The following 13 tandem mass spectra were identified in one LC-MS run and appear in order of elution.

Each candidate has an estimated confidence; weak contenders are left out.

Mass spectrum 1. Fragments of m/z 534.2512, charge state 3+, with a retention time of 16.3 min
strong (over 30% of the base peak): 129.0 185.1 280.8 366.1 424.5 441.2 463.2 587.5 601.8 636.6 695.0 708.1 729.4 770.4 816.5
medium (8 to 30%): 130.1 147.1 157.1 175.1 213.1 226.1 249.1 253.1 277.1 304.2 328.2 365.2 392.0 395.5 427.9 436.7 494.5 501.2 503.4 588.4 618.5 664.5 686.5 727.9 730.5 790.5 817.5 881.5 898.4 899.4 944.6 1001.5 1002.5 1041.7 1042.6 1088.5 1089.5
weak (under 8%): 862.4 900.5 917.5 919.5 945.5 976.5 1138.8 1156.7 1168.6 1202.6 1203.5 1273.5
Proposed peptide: VLDANSCQSELHER
Estimated confidence: 0.99
What each peak is:
185.1: a2
695.0: y12 2+
601.8: y10 2+
441.2: y3
770.4: y6
213.1: b2
175.1: y1
157.1: y1-H2O
501.2: y8 2+
1088.5: y9
898.4: y7
304.2: y2
328.2: b3
1089.5: y9 isotope
1001.5: y8
899.4: y7 isotope
1202.6: y10
1273.5: y11

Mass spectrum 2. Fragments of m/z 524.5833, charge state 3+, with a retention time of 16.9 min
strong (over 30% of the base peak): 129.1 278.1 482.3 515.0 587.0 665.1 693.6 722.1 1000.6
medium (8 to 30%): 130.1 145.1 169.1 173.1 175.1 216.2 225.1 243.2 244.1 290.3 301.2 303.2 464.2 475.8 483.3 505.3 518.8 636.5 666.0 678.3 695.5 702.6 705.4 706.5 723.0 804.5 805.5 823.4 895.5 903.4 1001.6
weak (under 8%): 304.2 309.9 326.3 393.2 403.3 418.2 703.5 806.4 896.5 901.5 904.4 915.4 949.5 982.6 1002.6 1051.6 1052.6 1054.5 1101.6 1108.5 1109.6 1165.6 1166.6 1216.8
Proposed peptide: [+42.0106]-SGGGVIRGPAGNNDCR
Estimated confidence: 0.99
What each peak is:
587.0: y11 2+
722.1: y15 2+
665.1: y13 2+
693.6: y14 2+
278.1: y2
636.5: y12 2+
169.1: b2-H2O
518.8: parent-H2O 3+
805.5: b9-H2O
244.1: b3
678.3: y6
175.1: y1
301.2: b4
216.2: a3
903.4: y9
823.4: b9
403.3: b9-H2O 2+
393.2: y3
904.4: y9 isotope

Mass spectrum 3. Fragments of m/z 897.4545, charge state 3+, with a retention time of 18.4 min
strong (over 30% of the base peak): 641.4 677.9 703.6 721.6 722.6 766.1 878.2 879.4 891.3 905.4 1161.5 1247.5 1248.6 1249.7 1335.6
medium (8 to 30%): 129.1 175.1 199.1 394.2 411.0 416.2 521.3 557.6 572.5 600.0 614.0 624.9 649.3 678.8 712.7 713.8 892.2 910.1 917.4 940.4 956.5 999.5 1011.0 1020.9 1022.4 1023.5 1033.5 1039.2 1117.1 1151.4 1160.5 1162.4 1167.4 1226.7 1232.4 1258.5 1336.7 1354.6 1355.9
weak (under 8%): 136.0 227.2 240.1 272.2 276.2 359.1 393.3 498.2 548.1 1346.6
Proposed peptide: TALM[+15.9949]HACAGGGGAAVASLLLAHGADPSVR
Estimated confidence: 0.90
What each peak is:
721.6: b17 2+
1248.6: y12
677.9: b16 2+ or y23-H2O 3+
641.4: b6
703.6: y14 2+
1249.7: y12 isotope
1335.6: y13
712.7: b17-H2O 2+
624.9: y12 2+
1022.4: y10
1336.7: y13 isotope
1023.5: y10 isotope
1258.5: b28 2+
175.1: y1
557.6: b13 2+
1117.1: b25 2+
1167.4: b14-H2O
910.1: y20 2+

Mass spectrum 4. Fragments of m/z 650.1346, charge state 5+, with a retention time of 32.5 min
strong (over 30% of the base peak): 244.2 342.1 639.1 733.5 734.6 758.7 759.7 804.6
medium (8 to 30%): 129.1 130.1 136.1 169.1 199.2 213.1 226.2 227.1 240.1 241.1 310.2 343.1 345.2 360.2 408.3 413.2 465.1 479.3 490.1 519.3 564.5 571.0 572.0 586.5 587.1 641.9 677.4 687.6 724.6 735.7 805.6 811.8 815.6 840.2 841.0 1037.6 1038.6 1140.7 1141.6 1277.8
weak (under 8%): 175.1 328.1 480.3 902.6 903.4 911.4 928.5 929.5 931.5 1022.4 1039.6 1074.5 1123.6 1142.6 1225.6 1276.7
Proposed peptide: KFSNSIPQPHAGNSAAATPTEPDLKDQVTPK
Estimated confidence: 0.99
What each peak is:
734.6: y13 2+
804.6: b16 2+
244.2: y2
733.5: b14 2+
129.1: y1-H2O
840.2: b17 2+
1140.7: y10
571.0: y10 2+ or y16 3+
465.1: y8 2+
677.4: b6
1141.6: y10 isotope
815.6: y7
227.1: y2-NH3
226.2: y2-H2O
408.3: y7 2+
345.2: y3
328.1: y3-NH3
1276.7: y25-H2O 2+
928.5: y8
902.6: b8
1123.6: y10-NH3

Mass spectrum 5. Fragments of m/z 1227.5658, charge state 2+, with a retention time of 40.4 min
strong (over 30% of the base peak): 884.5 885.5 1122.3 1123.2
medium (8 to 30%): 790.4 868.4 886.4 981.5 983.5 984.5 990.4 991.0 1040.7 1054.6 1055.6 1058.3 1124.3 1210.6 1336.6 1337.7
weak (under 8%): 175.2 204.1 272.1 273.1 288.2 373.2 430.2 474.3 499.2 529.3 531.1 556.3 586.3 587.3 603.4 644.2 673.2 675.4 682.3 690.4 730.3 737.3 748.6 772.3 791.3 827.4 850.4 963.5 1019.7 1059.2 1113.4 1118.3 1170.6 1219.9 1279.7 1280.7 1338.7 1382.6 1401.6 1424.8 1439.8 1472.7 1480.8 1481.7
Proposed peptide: VDCTGPGSGAEGSGPGAAVPGGSGVGTPR
Estimated confidence: 0.99
What each peak is:
884.5: y10
983.5: y11
984.5: y11 isotope
990.4: y24 2+
1336.6: y16
1054.6: y12
272.1: y2
1279.7: y15
430.2: y4
1118.3: b13
586.3: y6
730.3: y8
827.4: b10-H2O
1382.6: b17-H2O
673.2: y7
1480.8: y18
373.2: y3
529.3: y5
175.2: y1

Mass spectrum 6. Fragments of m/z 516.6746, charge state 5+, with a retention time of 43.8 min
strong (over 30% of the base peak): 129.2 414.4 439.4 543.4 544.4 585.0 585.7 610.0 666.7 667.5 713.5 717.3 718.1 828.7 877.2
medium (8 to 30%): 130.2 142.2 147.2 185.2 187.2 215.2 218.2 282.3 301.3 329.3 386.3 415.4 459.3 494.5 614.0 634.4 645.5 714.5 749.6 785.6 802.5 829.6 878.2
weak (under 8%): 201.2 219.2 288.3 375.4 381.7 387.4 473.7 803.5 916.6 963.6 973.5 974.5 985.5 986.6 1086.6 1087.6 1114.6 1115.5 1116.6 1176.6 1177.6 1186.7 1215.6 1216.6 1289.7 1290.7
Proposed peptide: RGSLELGNPSAAHLGDELKEVSTAK
Estimated confidence: 0.99
What each peak is:
543.4: b5
414.4: b4
585.0: y17 3+
544.4: b5 isotope
713.5: b7
877.2: y17 2+
129.2: a1
828.7: y16 2+
634.4: y6
218.2: y2
147.2: y1
645.5: y12 2+
386.3: a4
749.6: y14 2+
301.3: b3 or y3-H2O
415.4: b4 isotope
1176.6: y11
201.2: y2-NH3
1177.6: y11 isotope
381.7: y7 2+
1087.6: b21 2+
986.6: y9-H2O
973.5: b19 2+
1289.7: y12

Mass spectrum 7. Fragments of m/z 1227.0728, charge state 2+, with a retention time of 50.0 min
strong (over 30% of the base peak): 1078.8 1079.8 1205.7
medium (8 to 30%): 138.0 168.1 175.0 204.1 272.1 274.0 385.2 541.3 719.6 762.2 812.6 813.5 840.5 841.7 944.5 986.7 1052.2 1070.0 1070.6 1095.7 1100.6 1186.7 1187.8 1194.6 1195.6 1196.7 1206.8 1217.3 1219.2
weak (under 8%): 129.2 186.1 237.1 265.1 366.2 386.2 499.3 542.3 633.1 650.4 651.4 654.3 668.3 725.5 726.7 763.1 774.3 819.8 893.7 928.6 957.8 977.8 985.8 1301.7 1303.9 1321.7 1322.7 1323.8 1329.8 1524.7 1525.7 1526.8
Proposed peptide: TYSMGGAYTAEQEHDSAIGVIPR
Estimated confidence: 0.90
What each peak is:
272.1: y2
541.3: y5
385.2: y3
175.0: y1
812.6: y8
654.3: y6
893.7: y16 2+
650.4: b7-H2O
542.3: y5 isotope
1321.7: y12
668.3: b7
265.1: b2
237.1: a2
725.5: y7

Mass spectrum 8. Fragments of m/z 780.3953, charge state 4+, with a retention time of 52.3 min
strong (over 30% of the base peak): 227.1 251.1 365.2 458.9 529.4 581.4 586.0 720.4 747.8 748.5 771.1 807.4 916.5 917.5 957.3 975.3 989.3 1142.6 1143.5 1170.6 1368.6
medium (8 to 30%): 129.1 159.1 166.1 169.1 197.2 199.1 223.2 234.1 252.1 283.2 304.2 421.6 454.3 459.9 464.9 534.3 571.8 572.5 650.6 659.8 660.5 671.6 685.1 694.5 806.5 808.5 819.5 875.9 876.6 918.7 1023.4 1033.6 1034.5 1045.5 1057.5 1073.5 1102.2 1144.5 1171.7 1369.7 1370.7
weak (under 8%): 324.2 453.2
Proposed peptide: IHNPLEHSELPGKQGLPEPEPVWTEER
Estimated confidence: 0.99
What each peak is:
916.5: y7
458.9: y7 2+
251.1: b2
1142.6: y9
917.5: y7 isotope
720.4: y5
989.3: b18 2+
1170.6: b10
975.3: y17 2+
586.0: b10 2+
1143.5: y9 isotope
1368.6: y11
529.4: b9 2+
365.2: b3
571.8: y9 2+
1102.2: b20 2+
1369.7: y11 isotope
1171.7: b10 isotope
685.1: y11 2+
659.8: b18 3+
875.9: b16 2+
534.3: y4
819.5: y6 or b15 2+
650.6: y17 3+
1057.5: b9
159.1: imm(W)
1045.5: y8
304.2: y2
464.9: b8 2+
223.2: a2

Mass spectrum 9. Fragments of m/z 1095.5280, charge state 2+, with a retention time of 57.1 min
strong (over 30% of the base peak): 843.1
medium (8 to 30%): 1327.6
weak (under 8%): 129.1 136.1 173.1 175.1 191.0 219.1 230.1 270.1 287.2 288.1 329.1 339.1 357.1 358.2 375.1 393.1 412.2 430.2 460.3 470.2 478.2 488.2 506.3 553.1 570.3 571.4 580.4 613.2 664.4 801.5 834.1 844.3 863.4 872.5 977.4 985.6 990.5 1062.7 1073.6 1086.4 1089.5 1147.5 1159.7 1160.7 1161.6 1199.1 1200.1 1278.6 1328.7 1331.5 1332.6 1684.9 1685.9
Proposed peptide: SMSSIPPYPASSLAGSSPPGSGR
Estimated confidence: 0.90
What each peak is:
843.1: y18 2+
1327.6: y15
375.1: b4-H2O
1159.7: y13
488.2: b5-H2O
1328.7: y15 isotope
570.3: y6
1160.7: y13 isotope
1684.9: y18
219.1: b2
478.2: a5
834.1: y18-H2O 2+
1685.9: y18 isotope
393.1: b4
872.5: y10
288.1: b3-H2O
571.4: y6 isotope
136.1: imm(Y)

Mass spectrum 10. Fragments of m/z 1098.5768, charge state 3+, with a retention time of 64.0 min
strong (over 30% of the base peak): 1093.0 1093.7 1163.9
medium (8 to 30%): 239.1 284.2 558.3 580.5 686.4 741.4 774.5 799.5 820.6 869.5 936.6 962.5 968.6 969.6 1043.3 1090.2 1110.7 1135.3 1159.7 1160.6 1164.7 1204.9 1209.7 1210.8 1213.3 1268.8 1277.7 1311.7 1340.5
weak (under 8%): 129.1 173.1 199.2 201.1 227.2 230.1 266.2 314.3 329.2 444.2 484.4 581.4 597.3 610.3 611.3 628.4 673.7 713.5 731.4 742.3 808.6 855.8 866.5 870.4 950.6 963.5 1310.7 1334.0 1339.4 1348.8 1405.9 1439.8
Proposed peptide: HTSTSNIQVGPPELTAISNHVSSPLELSIHK
Estimated confidence: 0.99
What each peak is:
1163.9: y22 2+
1093.7: y10-NH3
1135.3: y21 2+
968.6: b9
1110.7: y10
284.2: y2
1213.3: y23 2+
741.4: b7
1043.3: b20 2+
239.1: b2
969.6: b9 isotope
869.5: b8
1209.7: y11
936.6: y8
580.5: y5-NH3
1210.8: y11 isotope
774.5: y14 2+
742.3: b7 isotope
1334.0: y25 2+
597.3: y5
628.4: b6
484.4: y4
199.2: y3 2+
266.2: y2-H2O
870.4: b8 isotope
611.3: b6-NH3
808.6: b16-H2O 2+
1405.9: b27 2+
866.5: y16 2+
129.1: y1-H2O

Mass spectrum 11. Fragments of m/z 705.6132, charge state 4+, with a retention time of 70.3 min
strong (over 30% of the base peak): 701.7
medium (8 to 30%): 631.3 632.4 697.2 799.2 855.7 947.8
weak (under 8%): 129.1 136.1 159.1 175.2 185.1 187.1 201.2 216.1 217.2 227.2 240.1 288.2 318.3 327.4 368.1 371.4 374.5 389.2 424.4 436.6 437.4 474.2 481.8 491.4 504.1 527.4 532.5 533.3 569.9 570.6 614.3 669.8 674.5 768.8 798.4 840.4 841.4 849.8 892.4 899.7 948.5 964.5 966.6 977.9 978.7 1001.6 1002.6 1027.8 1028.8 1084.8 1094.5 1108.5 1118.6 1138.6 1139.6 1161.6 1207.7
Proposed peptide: QQQMHIVDMLSKEIHELQNKVDR
Estimated confidence: 0.99
What each peak is:
631.3: y5
1027.8: y17 2+
175.2: y1
798.4: y13 2+
569.9: y9 2+
368.1: b3-NH3
240.1: b2-NH3
1001.6: y8
1094.5: b9-NH3

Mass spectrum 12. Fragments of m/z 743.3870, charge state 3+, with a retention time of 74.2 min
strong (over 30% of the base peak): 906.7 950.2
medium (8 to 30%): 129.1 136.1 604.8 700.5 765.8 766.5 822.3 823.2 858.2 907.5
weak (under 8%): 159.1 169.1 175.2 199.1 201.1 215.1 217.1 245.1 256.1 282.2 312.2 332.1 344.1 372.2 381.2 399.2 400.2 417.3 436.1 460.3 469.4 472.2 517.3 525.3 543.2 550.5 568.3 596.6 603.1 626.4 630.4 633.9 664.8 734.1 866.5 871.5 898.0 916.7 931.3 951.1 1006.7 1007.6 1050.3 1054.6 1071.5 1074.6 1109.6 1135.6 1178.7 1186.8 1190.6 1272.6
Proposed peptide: ESLSPAIMAQVTEAIQNNRR
Estimated confidence: 0.99
What each peak is:
906.7: y16 2+
950.2: y17 2+
858.2: y15 2+
765.8: y13 2+
822.3: y14 2+
604.8: y16 3+
700.5: y12 2+ or y19 3+
199.1: b2-H2O
1006.7: y18 2+
217.1: b2
312.2: b3-H2O
399.2: b4-H2O
871.5: y7
175.2: y1
417.3: b4
1050.3: y19 2+
664.8: y11 2+
1109.6: b11-H2O

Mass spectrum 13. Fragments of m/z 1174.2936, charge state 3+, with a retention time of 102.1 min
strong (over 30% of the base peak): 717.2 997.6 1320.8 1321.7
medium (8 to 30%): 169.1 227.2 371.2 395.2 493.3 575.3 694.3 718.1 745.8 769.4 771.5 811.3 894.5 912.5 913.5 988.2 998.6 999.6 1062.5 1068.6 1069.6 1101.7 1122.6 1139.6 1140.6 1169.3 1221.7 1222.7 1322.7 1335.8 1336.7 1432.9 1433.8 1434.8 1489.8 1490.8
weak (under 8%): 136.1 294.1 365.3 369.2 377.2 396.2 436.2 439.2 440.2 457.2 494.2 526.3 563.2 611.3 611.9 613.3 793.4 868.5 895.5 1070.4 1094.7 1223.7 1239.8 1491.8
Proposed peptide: HASVPATFTPIVVPEPAMSVGPPVAAPEPVGFPVR
Estimated confidence: 0.99
What each peak is:
717.2: y14 2+
1320.8: b13
1321.7: b13 isotope
997.6: y9
998.6: y9 isotope
1221.7: b12
395.2: b4
1068.6: y10
1432.9: y14
912.5: b9
1433.8: y14 isotope
1139.6: y11
1222.7: b12 isotope
371.2: y3
771.5: y7
1122.6: b11
1140.6: y11 isotope
1489.8: y15
913.5: b9 isotope
1335.8: y13
988.2: y20 2+
894.5: b9-H2O
575.3: y5
811.3: b8
793.4: b8-H2O
563.2: b6
377.2: b4-H2O
396.2: b4 isotope
1094.7: a11
611.3: b12 2+

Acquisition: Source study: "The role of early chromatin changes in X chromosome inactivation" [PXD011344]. Organism(s): Mus musculus. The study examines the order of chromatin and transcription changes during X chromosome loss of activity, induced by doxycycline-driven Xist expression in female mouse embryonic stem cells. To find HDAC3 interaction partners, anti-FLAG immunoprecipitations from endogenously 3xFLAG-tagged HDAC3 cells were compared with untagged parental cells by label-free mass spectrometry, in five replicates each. Sample conditions: strain: TX1072 female embryonic stem cell line or derived clone; material: embryonic stem cell nuclear extract; extract: anti-FLAG immunoprecipitation, on-bead digest. Proteins were digested with trypsin. Instrument: Orbitrap Fusion (fragmentation by HCD). Fragment m/z values are accurate only to about 0.5.